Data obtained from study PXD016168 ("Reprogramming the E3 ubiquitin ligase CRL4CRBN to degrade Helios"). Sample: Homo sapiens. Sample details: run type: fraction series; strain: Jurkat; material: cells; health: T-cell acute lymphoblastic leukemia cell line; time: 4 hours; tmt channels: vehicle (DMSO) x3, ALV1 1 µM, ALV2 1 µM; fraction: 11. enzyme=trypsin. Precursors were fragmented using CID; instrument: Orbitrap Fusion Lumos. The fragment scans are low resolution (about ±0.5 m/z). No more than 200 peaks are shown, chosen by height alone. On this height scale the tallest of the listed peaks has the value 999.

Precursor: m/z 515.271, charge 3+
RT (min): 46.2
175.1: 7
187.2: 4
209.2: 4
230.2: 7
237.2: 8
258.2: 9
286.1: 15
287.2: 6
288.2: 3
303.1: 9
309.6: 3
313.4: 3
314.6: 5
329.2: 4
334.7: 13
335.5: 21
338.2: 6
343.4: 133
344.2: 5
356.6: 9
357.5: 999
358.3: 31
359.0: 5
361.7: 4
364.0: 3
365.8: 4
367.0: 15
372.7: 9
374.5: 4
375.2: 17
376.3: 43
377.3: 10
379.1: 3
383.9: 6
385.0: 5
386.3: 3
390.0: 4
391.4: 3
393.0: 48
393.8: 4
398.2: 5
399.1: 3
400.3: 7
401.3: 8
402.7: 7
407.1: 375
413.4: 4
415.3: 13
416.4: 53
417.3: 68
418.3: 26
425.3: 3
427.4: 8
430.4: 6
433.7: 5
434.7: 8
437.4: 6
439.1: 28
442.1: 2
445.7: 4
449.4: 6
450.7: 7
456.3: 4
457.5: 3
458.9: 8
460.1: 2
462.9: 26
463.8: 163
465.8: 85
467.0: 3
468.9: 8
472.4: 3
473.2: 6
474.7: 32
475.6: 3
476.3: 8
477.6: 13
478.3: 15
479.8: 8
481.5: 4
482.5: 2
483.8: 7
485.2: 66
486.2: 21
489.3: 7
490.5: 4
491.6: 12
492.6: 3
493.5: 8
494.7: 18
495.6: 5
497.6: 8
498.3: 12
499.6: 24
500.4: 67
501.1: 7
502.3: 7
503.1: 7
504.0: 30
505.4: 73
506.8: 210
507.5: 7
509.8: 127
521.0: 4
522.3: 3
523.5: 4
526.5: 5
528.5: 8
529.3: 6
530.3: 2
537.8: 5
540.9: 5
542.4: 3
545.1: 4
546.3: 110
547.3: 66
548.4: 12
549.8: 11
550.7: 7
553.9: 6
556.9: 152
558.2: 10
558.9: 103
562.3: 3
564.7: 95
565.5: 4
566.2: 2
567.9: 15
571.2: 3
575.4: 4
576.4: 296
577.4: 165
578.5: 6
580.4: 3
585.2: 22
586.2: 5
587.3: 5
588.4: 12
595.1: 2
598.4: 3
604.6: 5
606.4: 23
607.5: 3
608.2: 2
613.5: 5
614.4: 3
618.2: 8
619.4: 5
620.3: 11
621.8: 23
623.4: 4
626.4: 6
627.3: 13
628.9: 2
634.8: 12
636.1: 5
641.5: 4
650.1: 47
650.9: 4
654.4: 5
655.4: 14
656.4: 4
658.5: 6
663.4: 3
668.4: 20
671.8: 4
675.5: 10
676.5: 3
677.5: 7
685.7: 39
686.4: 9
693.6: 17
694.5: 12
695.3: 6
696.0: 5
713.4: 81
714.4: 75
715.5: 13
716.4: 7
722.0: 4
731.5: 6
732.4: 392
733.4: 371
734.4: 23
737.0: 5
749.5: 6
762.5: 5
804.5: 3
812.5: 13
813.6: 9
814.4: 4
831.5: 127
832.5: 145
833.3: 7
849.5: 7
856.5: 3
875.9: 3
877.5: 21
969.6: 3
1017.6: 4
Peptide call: [TMT6plex]-FGAAHVWENGAR
How sure: 99%
Explained intensity: 44%
Bonds covered: 7 of 11
Protein match: E3 ubiquitin-protein ligase RNF6 (RNF6, Q9Y252)
Protein positions: 275-286
Organism: Homo sapiens
Measured neutral mass: 1542.791 Da
Residues whose order the peaks leave open: F1-A3, N9-G10, A11-R12
Peak labels:
- b5 2+, 357.5
- b6 2+, 407.1
- y4, 417.3
- y4 isotope, 418.3
- b3, 505.4
- y5, 546.3
- b8 2+, 564.7
- b4, 576.4
- b10 2+, 650.1
- b5, 713.4
- y6, 732.4
- y7, 831.5